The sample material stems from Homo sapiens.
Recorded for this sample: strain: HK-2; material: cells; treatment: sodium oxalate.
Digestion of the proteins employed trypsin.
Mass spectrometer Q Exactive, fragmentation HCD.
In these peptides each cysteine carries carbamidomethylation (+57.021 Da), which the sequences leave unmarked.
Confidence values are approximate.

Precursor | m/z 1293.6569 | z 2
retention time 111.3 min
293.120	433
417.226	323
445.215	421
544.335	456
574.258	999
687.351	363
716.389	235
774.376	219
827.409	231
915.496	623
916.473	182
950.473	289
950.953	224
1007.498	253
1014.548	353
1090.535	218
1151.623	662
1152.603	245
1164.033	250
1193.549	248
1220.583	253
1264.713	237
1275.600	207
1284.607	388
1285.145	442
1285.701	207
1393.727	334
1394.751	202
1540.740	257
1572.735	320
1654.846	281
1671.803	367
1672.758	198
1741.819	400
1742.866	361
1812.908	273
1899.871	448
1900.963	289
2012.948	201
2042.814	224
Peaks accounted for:
| m/z | ion |
|---|---|
| 544.335 | y4 |
| 1014.548 | y9 |
| 1393.727 | y12 |
| 1654.846 | y14 |
| 1812.908 | y16 |
| 950.473 | y17²⁺ |
| 445.215 | b4 |
| 574.258 | b5 |
| 774.376 | b7 |
| 1193.549 | b11 |
| 1572.735 | b14 |
| 1671.803 | b15 |
| 1742.866 | b16 |
| 1164.033 | b21²⁺ |
| 1220.583 | b22²⁺ |
| 827.409 | b8-H2O |
| 1284.607 | precursor-H2O²⁺ |
| 1285.145 | precursor-NH3²⁺ |
Match: [Gln->pyro-Glu]-QGLYELSASNFELHVAQGDHFIK (prob. 0.98)
Modifications: cyclisation to pyroglutamate on the N-terminus
Calculated monoisotopic mass: 2585.2551 Da
Mass error: +17.1 ppm
Cleavages seen: 12 of 22
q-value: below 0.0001